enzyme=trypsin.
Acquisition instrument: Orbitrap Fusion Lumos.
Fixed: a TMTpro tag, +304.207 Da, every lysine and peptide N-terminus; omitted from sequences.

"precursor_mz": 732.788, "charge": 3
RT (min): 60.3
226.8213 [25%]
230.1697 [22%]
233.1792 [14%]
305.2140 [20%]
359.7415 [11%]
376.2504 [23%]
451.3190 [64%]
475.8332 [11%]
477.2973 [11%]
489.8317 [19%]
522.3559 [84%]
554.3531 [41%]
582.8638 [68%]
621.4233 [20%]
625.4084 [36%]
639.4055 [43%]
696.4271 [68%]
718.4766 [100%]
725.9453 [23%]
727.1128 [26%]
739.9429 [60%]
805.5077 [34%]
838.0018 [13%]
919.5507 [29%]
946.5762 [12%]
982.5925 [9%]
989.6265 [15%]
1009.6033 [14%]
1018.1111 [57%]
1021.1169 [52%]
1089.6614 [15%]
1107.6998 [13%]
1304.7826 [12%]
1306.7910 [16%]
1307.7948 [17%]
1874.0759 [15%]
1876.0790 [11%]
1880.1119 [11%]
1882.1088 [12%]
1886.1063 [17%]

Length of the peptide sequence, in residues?
Its length is 13 residues.

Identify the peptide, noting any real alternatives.
  AKGLEGINSPVAK | confident

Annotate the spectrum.
305.21 is tag ion; 359.74 is y4(2+); 376.25 is b1; 451.32 is y1; 489.83 is b4(2+); 522.36 is y2; 554.35 is b5(2+); 582.86 is b6(2+); 621.42 is y3; 639.41 is b7(2+); 696.43 is b8(2+); 718.48 is y4; 727.11 is precursor-NH3(3+); 739.94 is b9(2+); 805.51 is y5; 838.00 is b11(2+); 919.55 is y6; 1089.66 is y8; 1107.70 is b5

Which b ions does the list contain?
b1, b4, b5, b6, b7, b8, b9 and b11.

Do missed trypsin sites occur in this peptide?
1 (after K2).

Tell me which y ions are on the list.
y1, y2, y3, y4, y5, y6 and y8.